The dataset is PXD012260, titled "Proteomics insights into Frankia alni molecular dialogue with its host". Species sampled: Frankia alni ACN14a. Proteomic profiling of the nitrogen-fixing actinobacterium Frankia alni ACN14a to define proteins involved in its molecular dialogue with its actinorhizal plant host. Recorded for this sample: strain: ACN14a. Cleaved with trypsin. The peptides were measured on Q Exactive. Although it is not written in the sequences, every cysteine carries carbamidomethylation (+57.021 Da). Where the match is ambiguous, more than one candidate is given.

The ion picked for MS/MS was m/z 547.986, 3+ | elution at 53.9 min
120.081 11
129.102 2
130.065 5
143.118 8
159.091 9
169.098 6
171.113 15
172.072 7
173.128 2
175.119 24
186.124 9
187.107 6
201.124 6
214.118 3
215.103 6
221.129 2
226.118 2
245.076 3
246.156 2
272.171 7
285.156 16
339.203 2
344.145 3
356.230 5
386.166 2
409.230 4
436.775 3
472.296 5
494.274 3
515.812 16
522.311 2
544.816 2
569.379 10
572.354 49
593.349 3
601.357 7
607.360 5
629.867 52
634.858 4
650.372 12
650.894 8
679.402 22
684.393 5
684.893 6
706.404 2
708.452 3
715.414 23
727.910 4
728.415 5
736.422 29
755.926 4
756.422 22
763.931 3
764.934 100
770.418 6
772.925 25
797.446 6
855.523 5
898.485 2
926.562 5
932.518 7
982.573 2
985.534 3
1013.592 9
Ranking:
1) IGNVDLSAFRPILAR	99%
Monoisotopic mass: 1640.9362 Da; Bond coverage: 11 of 14; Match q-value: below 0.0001; From protein: Alanine--tRNA ligase (alaS, Q0RF65); Location: 437-451
Ions assigned: [(175.12, "y1"), (246.16, "y2"), (569.38, "y5"), (436.78, "y7^2"), (472.30, "y8^2"), (515.81, "y9^2"), (572.35, "y10^2"), (629.87, "y11^2"), (679.40, "y12^2"), (736.42, "y13^2"), (764.93, "y14^2"), (171.11, "b2"), (285.16, "b3"), (708.45, "y6-NH3"), (855.52, "y7-NH3"), (926.56, "y8-NH3"), (1013.59, "y9-NH3"), (727.91, "y13-NH3^2"), (755.93, "y14-H2O^2"), (756.42, "y14-NH3^2"), (143.12, "a2"), (172.07, "int. GN"), (173.13, "int. LS-CO"), (186.12, "int. NV-CO"), (187.11, "int. VD-CO"), (201.12, "int. LS"), (214.12, "int. NV"), (215.10, "int. VD"), (386.17, "int. GNVD"), (120.08, "imm F"), (728.42, "y13-NH3^2 M+1")]
Probable second peptide in the scan: QDDLWSTFGALHPR/3 at m/z 548.27, with y2 272.17, y3 409.23, y4 522.31, y5 593.35, y6 650.37, y7 797.45, y8 898.49